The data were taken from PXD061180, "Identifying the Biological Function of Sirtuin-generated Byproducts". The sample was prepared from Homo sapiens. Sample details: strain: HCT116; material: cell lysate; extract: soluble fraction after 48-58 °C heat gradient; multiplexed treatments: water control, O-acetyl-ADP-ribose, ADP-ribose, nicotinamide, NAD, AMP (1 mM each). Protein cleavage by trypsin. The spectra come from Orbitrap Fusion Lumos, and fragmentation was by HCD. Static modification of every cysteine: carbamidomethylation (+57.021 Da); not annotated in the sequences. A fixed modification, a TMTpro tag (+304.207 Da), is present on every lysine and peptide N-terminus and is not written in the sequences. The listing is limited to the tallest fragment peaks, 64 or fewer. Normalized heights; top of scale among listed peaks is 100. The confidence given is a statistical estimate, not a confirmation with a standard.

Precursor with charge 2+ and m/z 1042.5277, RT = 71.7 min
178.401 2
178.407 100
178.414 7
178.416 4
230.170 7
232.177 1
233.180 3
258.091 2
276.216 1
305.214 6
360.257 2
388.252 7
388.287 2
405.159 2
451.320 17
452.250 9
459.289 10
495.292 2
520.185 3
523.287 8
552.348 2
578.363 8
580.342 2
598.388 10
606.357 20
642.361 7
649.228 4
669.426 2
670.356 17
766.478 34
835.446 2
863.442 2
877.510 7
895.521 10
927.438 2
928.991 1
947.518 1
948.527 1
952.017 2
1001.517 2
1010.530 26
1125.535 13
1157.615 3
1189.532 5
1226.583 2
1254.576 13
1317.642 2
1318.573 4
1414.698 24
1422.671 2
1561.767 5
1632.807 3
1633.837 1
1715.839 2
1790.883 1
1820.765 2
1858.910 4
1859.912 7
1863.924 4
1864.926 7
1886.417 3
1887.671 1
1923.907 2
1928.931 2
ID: M[Oxidation]AFPCFDEPAFK - 0.99
Formula: C84[13C]14H144N16[15N]4O25S2
Calculated monoisotopic mass: 2083.0404 Da
Share of listed intensity explained: 58%
Bond coverage: 10 of 11
Protein match: Endoplasmic reticulum aminopeptidase 1 (ERAP1, Q9NZ08)
Residues: 189-200
Protein's organism: Homo sapiens
Ions assigned:
178.401 2 none
178.407 100 none
178.414 7 none
178.416 4 none
230.170 7 none
232.177 1 none
233.180 3 none
258.091 2 PC internal
276.216 1 none
305.214 6 intact tag
360.257 2 none
388.252 7 none
388.287 2 none
405.159 2 FPC internal
451.320 17 y1
452.250 9 b1
459.289 10 b2-CH4SO
495.292 2 a2
520.185 3 PCFD internal
523.287 8 b2
552.348 2 none
578.363 8 none
580.342 2 none
598.388 10 y2
606.357 20 b3-CH4SO
642.361 7 a3
649.228 4 PCFDE internal
669.426 2 y3
670.356 17 b3
766.478 34 y4
835.446 2 none
863.442 2 b5-CH4SO
877.510 7 y5-H2O
895.521 10 y5
927.438 2 b5
928.991 1 none
947.518 1 none
948.527 1 none
952.017 2 none
1001.517 2 none
1010.530 26 p-CH4SO^2+
1125.535 13 b7-CH4SO
1157.615 3 y7
1189.532 5 b7
1226.583 2 none
1254.576 13 b8-CH4SO
1317.642 2 y8
1318.573 4 b8
1414.698 24 y9
1422.671 2 b10-CH4SO
1561.767 5 y10
1632.807 3 y11
1633.837 1 none
1715.839 2 none
1790.883 1 none
1820.765 2 none
1858.910 4 none
1859.912 7 none
1863.924 4 none
1864.926 7 none
1886.417 3 none
1887.671 1 none
1923.907 2 none
1928.931 2 none